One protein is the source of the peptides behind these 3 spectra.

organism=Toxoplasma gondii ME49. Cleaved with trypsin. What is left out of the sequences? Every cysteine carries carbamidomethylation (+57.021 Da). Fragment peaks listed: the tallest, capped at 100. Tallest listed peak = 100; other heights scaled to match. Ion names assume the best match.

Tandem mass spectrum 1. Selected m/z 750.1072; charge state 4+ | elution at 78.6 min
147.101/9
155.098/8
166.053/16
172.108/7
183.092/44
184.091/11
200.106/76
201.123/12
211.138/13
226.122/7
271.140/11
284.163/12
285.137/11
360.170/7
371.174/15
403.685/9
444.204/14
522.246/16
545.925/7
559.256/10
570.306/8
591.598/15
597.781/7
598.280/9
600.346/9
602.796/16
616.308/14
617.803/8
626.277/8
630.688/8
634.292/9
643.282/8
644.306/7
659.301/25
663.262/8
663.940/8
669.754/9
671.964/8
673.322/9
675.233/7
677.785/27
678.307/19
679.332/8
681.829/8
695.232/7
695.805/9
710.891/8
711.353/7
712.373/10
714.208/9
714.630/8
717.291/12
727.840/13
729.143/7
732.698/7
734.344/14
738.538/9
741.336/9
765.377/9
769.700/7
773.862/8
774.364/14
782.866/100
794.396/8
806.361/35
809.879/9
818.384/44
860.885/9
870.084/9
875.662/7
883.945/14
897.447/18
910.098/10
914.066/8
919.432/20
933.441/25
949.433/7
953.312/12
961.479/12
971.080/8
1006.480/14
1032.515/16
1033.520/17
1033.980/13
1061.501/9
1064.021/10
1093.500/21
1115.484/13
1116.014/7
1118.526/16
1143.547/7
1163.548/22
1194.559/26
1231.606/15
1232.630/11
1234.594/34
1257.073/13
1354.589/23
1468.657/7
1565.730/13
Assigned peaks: 172.108: a2 | 201.123: int SL | 271.140: b3 | 285.137: int FH | 371.174: int PLC | 403.685: y6²⁺ | 444.204: y3 | 522.246: y13³⁺ | 545.925: y14³⁺ | 559.256: int PLCTS | 597.781: y10²⁺ | 598.280: y10²⁺ 13C | 616.308: b11²⁺ | 673.322: b12-NH3²⁺ | 681.829: b12²⁺ | 734.344: y12²⁺ | 773.862: y13-H2O²⁺ | 774.364: y13-H2O²⁺ 13C | 782.866: y13²⁺ | 806.361: y6 | 809.879: y14-NH3²⁺ | 818.384: y14²⁺ | 933.441: y24³⁺ | 1006.480: y8 | 1093.500: y9 | 1118.526: b10 | 1194.559: y10 | 1231.606: b11 | 1257.073: y21²⁺ | 1354.589: y11
Candidate: AQATLFHYADLMAPLCTSSLFSQCHK
Estimated confidence: confident, 99%

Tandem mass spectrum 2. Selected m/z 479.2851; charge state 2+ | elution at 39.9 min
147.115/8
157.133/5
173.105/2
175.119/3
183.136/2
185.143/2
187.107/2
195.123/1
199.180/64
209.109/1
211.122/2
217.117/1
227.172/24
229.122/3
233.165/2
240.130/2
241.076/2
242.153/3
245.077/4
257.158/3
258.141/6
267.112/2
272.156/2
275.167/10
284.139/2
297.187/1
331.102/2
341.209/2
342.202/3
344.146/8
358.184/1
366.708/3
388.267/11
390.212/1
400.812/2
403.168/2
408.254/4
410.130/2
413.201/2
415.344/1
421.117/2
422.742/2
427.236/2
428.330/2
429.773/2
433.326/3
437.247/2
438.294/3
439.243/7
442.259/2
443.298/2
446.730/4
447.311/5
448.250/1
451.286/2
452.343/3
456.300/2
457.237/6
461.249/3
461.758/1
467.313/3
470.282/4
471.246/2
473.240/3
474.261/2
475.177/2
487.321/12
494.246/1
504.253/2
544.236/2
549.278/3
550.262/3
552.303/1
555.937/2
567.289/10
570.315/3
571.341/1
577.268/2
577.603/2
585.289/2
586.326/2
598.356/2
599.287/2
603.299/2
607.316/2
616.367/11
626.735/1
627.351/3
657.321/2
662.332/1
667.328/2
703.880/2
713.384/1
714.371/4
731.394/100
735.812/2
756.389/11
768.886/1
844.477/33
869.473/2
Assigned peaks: 147.115: y1 | 199.180: a2 | 227.172: b2 | 245.077: int DE | 258.141: y2-NH3 | 275.167: y2 | 342.202: b3 | 344.146: int DEV | 422.742: y7²⁺ | 470.282: precursor-H2O²⁺ | 471.246: b4 | 487.321: y4 | 552.303: b5-H2O | 570.315: b5 | 598.356: y5-H2O | 616.367: y5 | 713.384: y6-H2O | 714.371: y6-NH3 | 731.394: y6 | 844.477: y7
Candidate: LLDEVLQK
Estimated confidence: confident, 99%

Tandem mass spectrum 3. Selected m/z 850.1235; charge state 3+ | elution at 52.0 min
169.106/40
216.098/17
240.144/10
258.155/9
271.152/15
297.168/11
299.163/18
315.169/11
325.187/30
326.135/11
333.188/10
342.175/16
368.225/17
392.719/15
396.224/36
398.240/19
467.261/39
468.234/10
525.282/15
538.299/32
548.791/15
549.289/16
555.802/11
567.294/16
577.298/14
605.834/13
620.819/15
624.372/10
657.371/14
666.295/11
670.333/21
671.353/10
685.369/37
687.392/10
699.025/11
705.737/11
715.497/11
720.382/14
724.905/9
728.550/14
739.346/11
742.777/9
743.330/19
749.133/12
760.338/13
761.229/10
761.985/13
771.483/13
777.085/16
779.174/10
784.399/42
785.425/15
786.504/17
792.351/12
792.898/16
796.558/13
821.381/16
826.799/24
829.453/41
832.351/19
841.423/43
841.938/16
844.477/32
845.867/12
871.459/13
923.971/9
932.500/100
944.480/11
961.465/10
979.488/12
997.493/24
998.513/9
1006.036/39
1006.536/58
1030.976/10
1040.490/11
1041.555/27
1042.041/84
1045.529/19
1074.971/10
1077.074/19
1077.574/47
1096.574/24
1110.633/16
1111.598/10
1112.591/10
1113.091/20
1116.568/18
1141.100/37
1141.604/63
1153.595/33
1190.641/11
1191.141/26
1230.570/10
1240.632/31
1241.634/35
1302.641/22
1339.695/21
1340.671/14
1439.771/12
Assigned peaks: 216.098: int ASG | 325.187: b4 | 333.188: y3 | 392.719: y7²⁺ | 396.224: b5 | 467.261: b6 | 538.299: b7 | 548.791: y10²⁺ | 549.289: y10²⁺ 13C | 577.298: y11²⁺ | 620.819: y12²⁺ | 657.371: a8 | 685.369: b8 | 871.459: y8 | 932.500: y19²⁺ | 1006.036: y20²⁺ | 1006.536: y20²⁺ 13C | 1041.555: y21²⁺ | 1077.074: y22²⁺ | 1077.574: y22²⁺ 13C | 1096.574: y10 | 1112.591: y23²⁺ | 1113.091: y23²⁺ 13C | 1141.100: y24²⁺ | 1141.604: y24²⁺ 13C | 1153.595: y11 | 1190.641: y25²⁺ | 1191.141: y25²⁺ 13C | 1240.632: y12 | 1241.634: y12 13C | 1339.695: y13
Candidate: APVGAAAFPASGLVVSGPQSPPKETGR
Estimated confidence: confident, 99%

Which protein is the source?
AP2 domain transcription factor AP2X-9 (AP2X9, S8G4B4).